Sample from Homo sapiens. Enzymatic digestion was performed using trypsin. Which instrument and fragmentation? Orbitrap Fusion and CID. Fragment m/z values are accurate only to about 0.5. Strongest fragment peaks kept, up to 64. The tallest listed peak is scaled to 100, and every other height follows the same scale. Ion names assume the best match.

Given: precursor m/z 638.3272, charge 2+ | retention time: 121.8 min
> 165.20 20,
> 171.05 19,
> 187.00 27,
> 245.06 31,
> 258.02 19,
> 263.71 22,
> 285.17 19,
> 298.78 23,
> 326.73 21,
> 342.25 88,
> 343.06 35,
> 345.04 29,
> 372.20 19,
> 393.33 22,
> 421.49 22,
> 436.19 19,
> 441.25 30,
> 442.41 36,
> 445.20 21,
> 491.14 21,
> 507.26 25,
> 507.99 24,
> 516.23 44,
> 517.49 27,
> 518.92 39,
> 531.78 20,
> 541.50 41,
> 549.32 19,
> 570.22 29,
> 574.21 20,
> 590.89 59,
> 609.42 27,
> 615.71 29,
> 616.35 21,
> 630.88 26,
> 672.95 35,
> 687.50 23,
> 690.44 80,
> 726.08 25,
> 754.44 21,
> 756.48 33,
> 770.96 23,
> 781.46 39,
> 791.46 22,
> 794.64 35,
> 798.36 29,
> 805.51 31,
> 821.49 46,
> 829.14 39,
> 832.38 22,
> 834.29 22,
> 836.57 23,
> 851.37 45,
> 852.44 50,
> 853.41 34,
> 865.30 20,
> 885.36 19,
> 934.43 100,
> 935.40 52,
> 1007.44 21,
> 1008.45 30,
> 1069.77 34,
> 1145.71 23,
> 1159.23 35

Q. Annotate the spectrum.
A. y2 245.06, y3 342.25, b3 345.04, b5-NH3 574.21, b6 690.44, b7 805.51, y7 832.38, b8 934.43, b8 isotope 935.40

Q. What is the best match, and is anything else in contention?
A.
  TENVFVDEPLI | 99%

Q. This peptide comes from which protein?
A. Kinectin (KTN1, Q86UP2), residues 218 to 228.

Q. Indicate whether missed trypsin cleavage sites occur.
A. No.